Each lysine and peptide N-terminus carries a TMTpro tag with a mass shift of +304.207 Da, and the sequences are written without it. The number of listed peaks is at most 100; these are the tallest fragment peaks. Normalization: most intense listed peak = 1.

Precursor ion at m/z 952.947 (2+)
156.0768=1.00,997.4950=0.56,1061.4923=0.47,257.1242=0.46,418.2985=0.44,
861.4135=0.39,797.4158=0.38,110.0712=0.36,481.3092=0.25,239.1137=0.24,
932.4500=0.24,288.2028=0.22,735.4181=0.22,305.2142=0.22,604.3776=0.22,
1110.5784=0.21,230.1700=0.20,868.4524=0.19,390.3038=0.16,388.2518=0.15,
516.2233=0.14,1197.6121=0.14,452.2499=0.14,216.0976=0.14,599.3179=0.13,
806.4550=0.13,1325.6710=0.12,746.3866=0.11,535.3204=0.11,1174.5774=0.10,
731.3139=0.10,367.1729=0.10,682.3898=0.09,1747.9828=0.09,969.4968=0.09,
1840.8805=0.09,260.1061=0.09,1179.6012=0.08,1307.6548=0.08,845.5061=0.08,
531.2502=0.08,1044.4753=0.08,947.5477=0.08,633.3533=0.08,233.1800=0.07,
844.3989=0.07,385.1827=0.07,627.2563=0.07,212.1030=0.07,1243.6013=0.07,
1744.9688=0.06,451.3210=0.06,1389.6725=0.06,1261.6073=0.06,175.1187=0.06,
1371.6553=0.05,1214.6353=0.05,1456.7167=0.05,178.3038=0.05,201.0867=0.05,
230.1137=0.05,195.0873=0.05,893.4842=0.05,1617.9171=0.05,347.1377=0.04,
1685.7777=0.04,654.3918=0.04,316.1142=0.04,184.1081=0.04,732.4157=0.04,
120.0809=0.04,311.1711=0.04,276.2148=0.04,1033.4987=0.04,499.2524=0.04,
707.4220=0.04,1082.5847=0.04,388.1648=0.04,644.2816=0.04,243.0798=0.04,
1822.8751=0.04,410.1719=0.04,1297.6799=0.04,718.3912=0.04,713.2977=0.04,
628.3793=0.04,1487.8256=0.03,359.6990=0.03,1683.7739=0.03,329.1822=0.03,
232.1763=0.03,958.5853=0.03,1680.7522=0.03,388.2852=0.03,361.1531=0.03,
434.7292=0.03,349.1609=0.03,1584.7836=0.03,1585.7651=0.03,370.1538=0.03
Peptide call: M(ox)FFDAELSQMQTH
Estimated confidence: high
Formula: C77[13C]7H126N18[15N]2O26S2
Share of listed intensity explained: 65%
Backbone bonds with an ion: 12 of 12
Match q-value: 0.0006
Precursor neutral mass: 1903.879 Da
Order not fixed by the main ion series: none
What each peak is: 110.0712 = immonium H, 120.0809 = immonium F, 156.0768 = y1, 201.0867 = internal-AE, 212.1030 = internal-QT-H2O, 216.0976 = internal-SQ, 230.1137 = internal-QT, 239.1137 = y2-H2O, 257.1242 = y2, 260.1061 = internal-QM, 305.2142 = tag ion, 311.1711 = internal-LSQ-H2O, 316.1142 = internal-DAE, 329.1822 = internal-LSQ, 347.1377 = internal-SQM, 361.1531 = internal-MQT, 367.1729 = y3-H2O, 385.1827 = y3, 388.1648 = internal-QMQ, 410.1719 = internal-FFD, 452.2499 = b1, 516.2233 = y4, 535.3204 = b2-CH4SO, 599.3179 = b2, 627.2563 = y5-NH3, 644.2816 = y5, 682.3898 = b3-CH4SO, 713.2977 = y6-H2O, 718.3912 = a3, 731.3139 = y6, 746.3866 = b3, 797.4158 = b4-CH4SO, 844.3989 = y7, 861.4135 = b4, 868.4524 = b5-CH4SO, 932.4500 = b5, 997.4950 = b6-CH4SO, 1033.4987 = a6, 1044.4753 = y9, 1061.4923 = b6, 1110.5784 = b7-CH4SO, 1174.5774 = b7, 1197.6121 = b8-CH4SO, 1243.6013 = b8-H2O, 1261.6073 = b8, 1325.6710 = b9-CH4SO, 1371.6553 = b9-H2O, 1389.6725 = b9, 1456.7167 = b10-CH4SO

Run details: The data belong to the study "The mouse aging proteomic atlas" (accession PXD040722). This one is from Mus musculus. Conditions of this sample: strain: C57BL/6J; genotype: wild type; mixed in run: ages 6, 15, 24 and 30 months. Digestion enzyme: trypsin. Source instrument: Orbitrap Fusion Lumos.